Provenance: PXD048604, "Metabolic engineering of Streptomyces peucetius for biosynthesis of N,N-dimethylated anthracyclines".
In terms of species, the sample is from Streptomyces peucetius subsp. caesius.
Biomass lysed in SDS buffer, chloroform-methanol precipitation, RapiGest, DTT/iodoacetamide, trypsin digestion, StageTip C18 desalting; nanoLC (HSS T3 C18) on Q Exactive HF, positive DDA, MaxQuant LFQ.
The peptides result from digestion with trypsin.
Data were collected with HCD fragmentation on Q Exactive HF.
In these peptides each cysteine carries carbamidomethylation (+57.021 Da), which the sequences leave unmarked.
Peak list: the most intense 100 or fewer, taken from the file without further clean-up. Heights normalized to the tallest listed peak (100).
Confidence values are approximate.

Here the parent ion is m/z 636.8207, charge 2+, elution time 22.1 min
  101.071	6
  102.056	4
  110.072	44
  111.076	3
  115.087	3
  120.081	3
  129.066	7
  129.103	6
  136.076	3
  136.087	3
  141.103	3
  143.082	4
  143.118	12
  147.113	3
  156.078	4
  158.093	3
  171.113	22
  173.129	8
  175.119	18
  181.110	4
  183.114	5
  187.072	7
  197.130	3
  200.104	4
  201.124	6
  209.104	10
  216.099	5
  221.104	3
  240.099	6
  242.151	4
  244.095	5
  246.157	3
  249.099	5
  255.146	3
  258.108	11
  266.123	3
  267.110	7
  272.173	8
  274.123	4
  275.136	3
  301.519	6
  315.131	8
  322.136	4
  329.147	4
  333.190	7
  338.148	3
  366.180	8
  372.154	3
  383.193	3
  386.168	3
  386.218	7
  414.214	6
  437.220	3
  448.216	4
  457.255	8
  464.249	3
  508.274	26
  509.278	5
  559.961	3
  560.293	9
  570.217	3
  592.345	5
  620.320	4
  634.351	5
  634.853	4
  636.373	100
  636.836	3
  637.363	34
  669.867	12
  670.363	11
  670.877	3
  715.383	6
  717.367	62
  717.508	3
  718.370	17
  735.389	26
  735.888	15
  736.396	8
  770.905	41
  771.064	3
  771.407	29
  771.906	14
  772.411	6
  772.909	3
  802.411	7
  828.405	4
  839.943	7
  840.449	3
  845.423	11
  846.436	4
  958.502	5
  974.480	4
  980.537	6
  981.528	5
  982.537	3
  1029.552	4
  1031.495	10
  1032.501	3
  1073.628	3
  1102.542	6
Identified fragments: 175.119 y1 +R, 272.173 y2 +P, 386.218 y3 +N, 457.255 y4 +A, 620.320 y5 +Y, 717.367 y6 +P, 845.423 y7 +Q, 974.480 y8 +E, 1031.495 y9 +G, 1102.542 y10 +A, 171.113 b2 +VA, 242.151 b3 +A, 158.093 y1-NH3, 255.146 y2-NH3, 828.405 y7-NH3, 143.118 a2, 200.104 internal-AAG, 240.099 internal-AGE-H2O, 258.108 internal-AGE, 315.131 internal-GEQ, 329.147 internal-AAGE, 386.168 internal-AGEQ, 101.071 imm Q, 102.056 imm E, 136.076 imm Y, 718.370 y6 isotope, 1032.501 y9 isotope
Candidates, best first: {"VAAGEQPYANPR": "firm, 99%"}
Modified residues: none | Precursor error: +0.8 ppm | Explained intensity: 29% | Measured neutral mass: 1271.627 Da